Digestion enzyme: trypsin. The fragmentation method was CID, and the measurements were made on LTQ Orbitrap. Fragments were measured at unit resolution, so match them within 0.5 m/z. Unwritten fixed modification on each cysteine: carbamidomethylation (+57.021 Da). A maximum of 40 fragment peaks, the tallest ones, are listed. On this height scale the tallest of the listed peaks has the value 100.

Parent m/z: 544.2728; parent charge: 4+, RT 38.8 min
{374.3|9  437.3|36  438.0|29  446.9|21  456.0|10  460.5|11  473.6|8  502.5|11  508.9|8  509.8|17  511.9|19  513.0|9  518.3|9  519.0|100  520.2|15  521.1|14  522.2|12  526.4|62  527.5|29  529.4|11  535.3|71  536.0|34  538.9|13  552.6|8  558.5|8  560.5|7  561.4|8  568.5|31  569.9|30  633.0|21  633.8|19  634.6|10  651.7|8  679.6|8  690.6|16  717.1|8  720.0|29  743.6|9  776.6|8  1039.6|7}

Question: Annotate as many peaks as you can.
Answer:
y3 374.3
y6 679.6
y7 776.6
y8++ 437.3
y9++ 519.0
y10++ 568.5
y11++ 633.0
y12++ 690.6
b7++ 456.0
b8 1039.6
b9++ 569.9
b10++ 651.7
y13+++ or y9-H2O++ 509.8

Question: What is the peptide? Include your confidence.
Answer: QKVYEFDEVYPPHAPQAR (confidence 99%)

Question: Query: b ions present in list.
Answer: b7, b8, b9 and b10.

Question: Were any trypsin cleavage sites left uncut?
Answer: After K2; 1 in total.